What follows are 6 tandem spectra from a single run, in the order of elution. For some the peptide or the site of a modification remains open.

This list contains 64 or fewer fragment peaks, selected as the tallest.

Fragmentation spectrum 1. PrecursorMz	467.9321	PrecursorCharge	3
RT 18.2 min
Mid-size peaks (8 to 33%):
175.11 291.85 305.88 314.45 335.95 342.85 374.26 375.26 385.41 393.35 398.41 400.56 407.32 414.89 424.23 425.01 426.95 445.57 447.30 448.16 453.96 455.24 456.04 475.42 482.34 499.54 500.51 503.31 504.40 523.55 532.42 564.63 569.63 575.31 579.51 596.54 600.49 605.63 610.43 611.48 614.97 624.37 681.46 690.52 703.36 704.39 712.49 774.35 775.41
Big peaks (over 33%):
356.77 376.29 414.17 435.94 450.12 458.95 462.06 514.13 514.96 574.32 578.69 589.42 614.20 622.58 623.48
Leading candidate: (tmt)-RLQAEAEQAR isolated at M+1
Estimated confidence: 99%
Protein match: Laminin subunit beta-3 (Lamb3, Q61087) | Location: 957-966
Annotation: 175.11 = y1; 374.26 = y3; 503.31 = y4; 574.32 = y5; 703.36 = y6; 774.35 = y7; 314.45 = b3++; 414.17 = b5++; 450.12 = b6++; 514.13 = b7++; 578.69 = b8++; 614.20 = b9++; 482.34 = b2-NH3; 610.43 = b3-NH3; 681.46 = b4-NH3; 499.54 = b2 or y9-H2O++; 462.06 = p-H2O+++

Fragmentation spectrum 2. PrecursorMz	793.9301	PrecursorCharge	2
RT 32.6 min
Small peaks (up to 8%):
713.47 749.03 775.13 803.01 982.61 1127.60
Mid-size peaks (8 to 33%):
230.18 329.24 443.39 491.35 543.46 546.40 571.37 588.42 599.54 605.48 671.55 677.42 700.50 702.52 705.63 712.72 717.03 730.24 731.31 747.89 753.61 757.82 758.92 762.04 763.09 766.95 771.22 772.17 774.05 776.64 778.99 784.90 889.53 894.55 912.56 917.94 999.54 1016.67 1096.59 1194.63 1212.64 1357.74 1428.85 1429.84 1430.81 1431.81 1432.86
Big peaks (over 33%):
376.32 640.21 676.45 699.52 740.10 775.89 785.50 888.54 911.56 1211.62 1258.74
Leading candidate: (tmt)-VNQQPN(deam)ANDK(tmt)
Estimated confidence: 99%
Protein match: Ubiquitin carboxyl-terminal hydrolase 14 (Usp14, Q9JMA1) | Location: 382-391
Annotation: 376.32 = y1; 491.35 = y2; 605.48 = y3; 676.45 = y4; 888.54 = y6; 1016.67 = y7; 1258.74 = y9; 329.24 = b1; 443.39 = b2; 571.37 = b3; 699.52 = b4; 911.56 = b6; 982.61 = b7; 1096.59 = b8; 1211.62 = b9; 588.42 = y3-NH3; 999.54 = y7-NH3; 1127.60 = y8-NH3; 894.55 = b6-NH3; 1194.63 = b9-NH3; 543.46 = a3; 671.55 = a4; 784.90 = p-H2O++; 677.42 = y4 iso1; 700.50 = b4 iso1; 889.53 = y6 iso1; 912.56 = b6 iso1; 1212.64 = b9 iso1

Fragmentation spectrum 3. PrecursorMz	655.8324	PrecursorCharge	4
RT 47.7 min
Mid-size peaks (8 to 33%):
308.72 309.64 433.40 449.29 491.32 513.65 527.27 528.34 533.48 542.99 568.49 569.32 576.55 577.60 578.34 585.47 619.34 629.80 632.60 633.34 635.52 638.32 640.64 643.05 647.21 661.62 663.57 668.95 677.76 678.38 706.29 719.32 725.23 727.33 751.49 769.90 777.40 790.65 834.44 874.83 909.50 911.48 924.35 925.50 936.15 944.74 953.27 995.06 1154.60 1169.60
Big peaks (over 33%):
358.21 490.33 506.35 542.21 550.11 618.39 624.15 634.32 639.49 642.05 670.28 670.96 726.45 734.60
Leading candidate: (tmt)-GAP(ox)GPDGNNGAQGP(ox)P(ox)GPQGVQGGK(tmt)
Estimated confidence: 35%
Annotation: 433.40 = y2; 490.33 = y3; 618.39 = y4; 1169.60 = y10; 585.47 = y10++; 734.60 = y13++; 769.90 = y14++; 358.21 = b2; 528.34 = b4; 911.48 = b8; 726.45 = b14++; 670.28 = y12++ or b13++; 491.32 = y3 iso1; 619.34 = y4 iso1

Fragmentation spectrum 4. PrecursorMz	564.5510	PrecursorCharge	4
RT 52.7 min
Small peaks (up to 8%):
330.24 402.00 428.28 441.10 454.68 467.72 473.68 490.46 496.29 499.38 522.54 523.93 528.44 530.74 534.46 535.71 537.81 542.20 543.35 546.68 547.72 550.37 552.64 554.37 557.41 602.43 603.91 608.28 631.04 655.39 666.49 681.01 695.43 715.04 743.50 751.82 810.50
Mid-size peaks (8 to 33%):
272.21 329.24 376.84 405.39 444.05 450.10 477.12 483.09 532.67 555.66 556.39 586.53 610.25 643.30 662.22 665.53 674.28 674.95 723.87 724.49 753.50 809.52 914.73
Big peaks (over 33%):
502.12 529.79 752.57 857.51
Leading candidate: (tmt)-HGN(deam)RGEPGPAGSVGPVGAVGPR
Estimated confidence: 90%
Protein match: Collagen alpha-2(I) chain (Col1a2, Q01149) | Location: 981-1002
Annotation: 272.21 = y2; 329.24 = y3; 428.28 = y4; 499.38 = y5; 556.39 = y6; 655.39 = y7; 809.52 = y9; 405.39 = y9++; 695.43 = b4; 674.28 = b12++; 450.10 = b12+++; 723.87 = b13++; 483.09 = b13+++; 502.12 = b14+++; 586.53 = b17+++; 914.73 = b18++; 643.30 = b19+++; 662.22 = b20+++; 665.53 = b12-H2O++; 376.84 = b5++ or y8++; 557.41 = y6 iso1; 810.50 = y9 iso1

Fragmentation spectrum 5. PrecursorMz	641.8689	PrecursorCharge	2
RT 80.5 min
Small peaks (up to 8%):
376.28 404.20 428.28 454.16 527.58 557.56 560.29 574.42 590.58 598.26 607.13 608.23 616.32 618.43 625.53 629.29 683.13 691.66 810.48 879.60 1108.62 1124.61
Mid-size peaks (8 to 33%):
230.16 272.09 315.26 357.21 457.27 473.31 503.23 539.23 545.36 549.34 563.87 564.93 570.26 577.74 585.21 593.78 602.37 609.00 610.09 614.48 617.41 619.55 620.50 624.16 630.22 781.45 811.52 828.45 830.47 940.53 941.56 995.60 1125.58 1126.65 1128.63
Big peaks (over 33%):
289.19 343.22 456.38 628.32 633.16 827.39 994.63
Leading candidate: (tmt)-LLPPTQN(deam)NR
Estimated confidence: 99%
Protein match: Collagen alpha-1(VI) chain (Col6a1, Q04857) | Location: 713-721
Annotation: 289.19 = y2; 404.20 = y3; 827.39 = y7; 940.53 = y8; 343.22 = b1; 456.38 = b2; 879.60 = b6; 994.63 = b7; 1108.62 = b8; 272.09 = y2-NH3; 616.32 = y5-NH3; 810.48 = y7-NH3; 315.26 = a1; 428.28 = a2; 633.16 = p-H2O++; 457.27 = b2 iso1; 828.45 = y7 iso1; 941.56 = y8 iso1; 995.60 = b7 iso1

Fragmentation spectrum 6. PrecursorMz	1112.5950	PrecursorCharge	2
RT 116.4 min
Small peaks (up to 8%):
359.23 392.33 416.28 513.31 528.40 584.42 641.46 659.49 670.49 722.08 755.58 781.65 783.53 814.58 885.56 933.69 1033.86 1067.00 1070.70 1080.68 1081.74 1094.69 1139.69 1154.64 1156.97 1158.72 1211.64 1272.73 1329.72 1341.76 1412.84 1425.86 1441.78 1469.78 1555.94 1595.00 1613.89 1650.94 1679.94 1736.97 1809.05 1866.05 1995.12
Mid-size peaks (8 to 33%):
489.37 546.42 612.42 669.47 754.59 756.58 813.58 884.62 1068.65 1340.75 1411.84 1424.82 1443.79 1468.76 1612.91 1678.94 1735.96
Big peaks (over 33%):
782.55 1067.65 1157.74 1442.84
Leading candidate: (tmt)-EGPVGIP(ox)GDSGEAGPIGP(ox)K(tmt)
Estimated confidence: 90%
Protein match: Collagen alpha-1(VI) chain (Col6a1, Q04857) | Location: 456-474
Annotation: 489.37 = y2; 546.42 = y3; 659.49 = y4; 756.58 = y5; 813.58 = y6; 884.62 = y7; 1070.70 = y9; 1157.74 = y10; 1272.73 = y11; 1329.72 = y12; 1442.84 = y13; 722.08 = y13++; 1555.94 = y14; 1612.91 = y15; 1809.05 = y17; 1866.05 = y18; 933.69 = y18++; 416.28 = b2; 513.31 = b3; 612.42 = b4; 669.47 = b5; 782.55 = b6; 1067.65 = b9; 1154.64 = b10; 1211.64 = b11; 1340.75 = b12; 1411.84 = b13; 1468.76 = b14; 1678.94 = b16; 1735.96 = b17; 528.40 = y3-H2O; 1139.69 = y10-H2O; 1424.82 = y13-H2O; 1595.00 = y15-H2O; 584.42 = a4; 754.59 = a6; 1650.94 = a16; 670.49 = b5 iso1; 783.53 = b6 iso1; 814.58 = y6 iso1; 885.56 = y7 iso1; 1068.65 = b9 iso1; 1158.72 = y10 iso1; 1341.76 = b12 iso1; 1412.84 = b13 iso1; 1443.79 = y13 iso1; 1469.78 = b14 iso1; 1613.89 = y15 iso1; 1679.94 = b16 iso1; 1736.97 = b17 iso1

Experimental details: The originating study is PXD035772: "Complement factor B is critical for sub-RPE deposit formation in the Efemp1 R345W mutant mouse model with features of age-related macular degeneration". Organism of origin: Mus musculus. Digested with trypsin. Note that the data were acquired on Orbitrap Fusion Lumos with CID fragmentation. Fragment masses are of low resolution, good to about 0.5 m/z.